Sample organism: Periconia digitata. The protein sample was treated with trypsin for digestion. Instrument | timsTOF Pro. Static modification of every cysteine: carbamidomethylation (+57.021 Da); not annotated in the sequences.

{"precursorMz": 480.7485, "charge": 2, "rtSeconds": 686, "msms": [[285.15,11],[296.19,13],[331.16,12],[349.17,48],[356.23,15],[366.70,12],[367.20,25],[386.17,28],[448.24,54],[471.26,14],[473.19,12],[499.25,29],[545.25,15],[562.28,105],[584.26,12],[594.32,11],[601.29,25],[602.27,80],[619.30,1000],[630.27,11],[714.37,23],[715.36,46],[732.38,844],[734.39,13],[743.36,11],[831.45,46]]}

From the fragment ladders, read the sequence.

The precursor at m/z 480.7485 with charge 2+ has a neutral mass of 959.482 Da.

y series read C-terminus first; origin at water plus a proton (19.018):
y(n) 349.17: +330.15 = a stretch of undetermined residues
y(n) 448.24: +99.07 = V
y(n) 562.28: +114.04 = N
y(n) 619.30: +57.02 = G
y(n) 732.38: +113.08 = L/I
y(n) 831.45: +99.07 = V
What is left from the last y ion to MH+: 129.04 = E

What the steps support is EVLGNV<gap 330.15>; they leave the rest open. L = Leu or Ile.

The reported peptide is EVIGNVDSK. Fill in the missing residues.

330.15: DSK, 330.154 by calculation
Calculated mass 959.492 Da; observed 959.482 Da.

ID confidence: 0.99
Identified fragments:
y6+	619.30
y7+	732.38
y5+	562.28
y6-NH3+	602.27
y4+	448.24
y3+	349.17
y7-NH3+	715.36
y8+	831.45
int. GNVD	386.17
y6-H2O+	601.29
y7-H2O+	714.37
y3-H2O+	331.16
y7++	366.70
b6-H2O+	594.32
int. IGN	285.15